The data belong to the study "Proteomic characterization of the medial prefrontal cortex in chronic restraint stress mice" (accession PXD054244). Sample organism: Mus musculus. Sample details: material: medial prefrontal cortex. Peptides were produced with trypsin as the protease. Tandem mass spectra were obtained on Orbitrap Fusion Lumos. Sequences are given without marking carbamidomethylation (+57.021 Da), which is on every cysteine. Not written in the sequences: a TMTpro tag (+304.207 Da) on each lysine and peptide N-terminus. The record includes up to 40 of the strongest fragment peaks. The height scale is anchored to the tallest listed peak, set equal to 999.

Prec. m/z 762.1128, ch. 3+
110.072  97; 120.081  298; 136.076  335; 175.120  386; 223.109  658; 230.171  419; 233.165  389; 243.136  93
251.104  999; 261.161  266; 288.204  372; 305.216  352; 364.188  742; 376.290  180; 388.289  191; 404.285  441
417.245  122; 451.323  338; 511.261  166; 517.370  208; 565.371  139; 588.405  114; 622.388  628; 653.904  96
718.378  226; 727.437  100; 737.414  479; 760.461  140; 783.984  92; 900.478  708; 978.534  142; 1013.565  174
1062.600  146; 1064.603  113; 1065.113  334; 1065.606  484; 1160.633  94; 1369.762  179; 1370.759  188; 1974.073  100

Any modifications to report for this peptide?
Negative.

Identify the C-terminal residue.
The residue is arginine (R).

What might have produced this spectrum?
VLAGDKNFITAEELR (prob. 99%)

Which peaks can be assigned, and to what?
- 175.12: y1
- 288.20: y2
- 417.25: y3
- 718.38: y6
- 978.53: y8
- 404.29: b1
- 517.37: b2
- 588.41: b3
- 760.46: b5
- 653.90: b7++
- 727.44: b8++
- 783.98: b9++
- 376.29: a1
- 120.08: imm F
- 305.22: tag ion